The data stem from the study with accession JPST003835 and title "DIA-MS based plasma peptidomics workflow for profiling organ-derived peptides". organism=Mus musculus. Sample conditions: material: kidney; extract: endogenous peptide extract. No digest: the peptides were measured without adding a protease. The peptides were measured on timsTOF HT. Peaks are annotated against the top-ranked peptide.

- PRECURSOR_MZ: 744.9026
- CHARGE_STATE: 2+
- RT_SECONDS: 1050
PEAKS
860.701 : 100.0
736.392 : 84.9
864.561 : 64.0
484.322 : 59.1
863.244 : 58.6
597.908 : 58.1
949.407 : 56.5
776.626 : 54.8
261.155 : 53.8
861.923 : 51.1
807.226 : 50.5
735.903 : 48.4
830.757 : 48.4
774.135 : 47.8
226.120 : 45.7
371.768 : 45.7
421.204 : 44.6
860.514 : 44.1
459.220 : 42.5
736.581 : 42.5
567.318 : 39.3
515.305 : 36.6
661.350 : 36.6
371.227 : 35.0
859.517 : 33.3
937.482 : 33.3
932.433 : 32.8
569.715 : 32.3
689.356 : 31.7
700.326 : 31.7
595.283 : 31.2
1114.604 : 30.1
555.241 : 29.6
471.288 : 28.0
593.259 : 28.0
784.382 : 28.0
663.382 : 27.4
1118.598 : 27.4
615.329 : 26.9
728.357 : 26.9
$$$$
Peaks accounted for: 261.155 = y2 | 371.227 = b3 | 459.220 = y4-NH3 | 471.288 = internal-KIQT | 615.329 = y11-NH3²⁺ | 689.356 = y6 | 735.903 = p-H2O²⁺ | 736.392 = p-NH3²⁺ | 1114.604 = b10
Peptide call: (ac)-SLKIQTSNVTNKN
Match confidence: 90%
Close rivals: none
PTMs: acetylation on the N-terminus | Calculated mass: 1487.7944 Da | Backbone bonds with an ion: 4 of 12 | From protein: RNA-binding protein Raly (Raly, Q64012) | Position in protein: 2-14 | Residues the ladder does not order: S1-K3, I4-S7, N8-T10, K12-N13